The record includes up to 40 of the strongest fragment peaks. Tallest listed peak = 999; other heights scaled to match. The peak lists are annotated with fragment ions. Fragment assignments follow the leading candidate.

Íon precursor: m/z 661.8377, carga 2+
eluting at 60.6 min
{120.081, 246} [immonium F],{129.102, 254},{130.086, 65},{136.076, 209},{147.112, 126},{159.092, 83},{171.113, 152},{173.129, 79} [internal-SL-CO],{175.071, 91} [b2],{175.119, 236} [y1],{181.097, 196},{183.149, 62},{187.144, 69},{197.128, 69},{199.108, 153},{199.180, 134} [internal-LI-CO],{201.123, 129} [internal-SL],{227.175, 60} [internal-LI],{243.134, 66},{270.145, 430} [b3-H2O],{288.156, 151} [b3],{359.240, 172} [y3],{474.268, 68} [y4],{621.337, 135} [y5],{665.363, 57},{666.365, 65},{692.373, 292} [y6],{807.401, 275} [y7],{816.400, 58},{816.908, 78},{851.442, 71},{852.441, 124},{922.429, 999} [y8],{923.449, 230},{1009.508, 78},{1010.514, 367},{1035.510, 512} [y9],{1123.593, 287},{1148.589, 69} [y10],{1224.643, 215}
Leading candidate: SSLIDDAFN[Deamidated]LAR - secure, 99%
Formula: C57H91N15O21 | Cleavages seen: 9 of 11 | Precursor neutral mass: 1321.661 Da | Stretches of unproven order: L10-A11

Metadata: Metaproteomic survey of the coral holobiont in nine reef-building coral species sampled as apparently healthy colonies or colonies with Stony Coral Tissue Loss Disease (SCTLD), to find molecular traits of disease progression shared across species. The runs here cover six species. Conditions of this sample: organism: Pseudodiploria clivosa; material: coral nubbin (tissue with skeleton). Digestion enzyme: trypsin. Run on Orbitrap Fusion Lumos.